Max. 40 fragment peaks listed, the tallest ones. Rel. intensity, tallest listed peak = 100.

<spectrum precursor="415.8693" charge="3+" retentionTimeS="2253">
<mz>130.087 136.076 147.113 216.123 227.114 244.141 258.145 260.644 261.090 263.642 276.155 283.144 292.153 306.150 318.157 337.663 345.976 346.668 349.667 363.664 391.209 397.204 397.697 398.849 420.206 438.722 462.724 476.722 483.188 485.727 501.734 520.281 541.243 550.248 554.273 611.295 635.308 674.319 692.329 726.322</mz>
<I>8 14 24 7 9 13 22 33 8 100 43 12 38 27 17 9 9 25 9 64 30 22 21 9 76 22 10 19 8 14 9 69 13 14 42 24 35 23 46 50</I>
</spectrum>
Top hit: SRFYGDLMEK
Match confidence: 0.99
Next best: none
PTMs: none
Elemental formula: C55H84N14O17S
Theoretical neutral mass: 1244.5860 Da
Error: +0.1 ppm
Explained intensity: 75%
Bonds covered: 8 of 9
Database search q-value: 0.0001
Species: Homo sapiens
Peak labels:
y(1): 147.113
y(2): 276.155
y(4): 520.281
y(4)++: 260.644
y(5): 635.308
y(5)++: 318.157
y(6): 692.329
y(6)++: 346.668
y(8)++: 501.734
b(2): 244.141
b(3): 391.209
b(4): 554.273
b(5): 611.295
b(5)++: 306.150
b(6): 726.322
b(6)++: 363.664
b(7)++: 420.206
b(8)++: 485.727
b(9)++: 550.248
y(1)-NH3: 130.087
y(2)-H2O: 258.145
y(6)-H2O: 674.319
y(6)-H2O++: 337.663
b(2)-NH3: 227.114
b(8)-H2O++: 476.722
b(9)-H2O++: 541.243
int ME: 261.090
int FYGD: 483.188
immonium Y: 136.076

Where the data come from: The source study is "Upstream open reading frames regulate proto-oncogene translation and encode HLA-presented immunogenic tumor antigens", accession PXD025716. Sampled organism(s): Homo sapiens. Experimental condition: material: CD34-enriched hematopoietic progenitor cells from mobilized blood; clinical group: benign (no hematological malignancy); extract: HLA class I peptides (W6/32 immunoaffinity); method: nano-LC-MS/MS, Orbitrap Fusion Lumos, CID, positive. The peptides were not produced by a protease digestion step. Fragmentation = CID.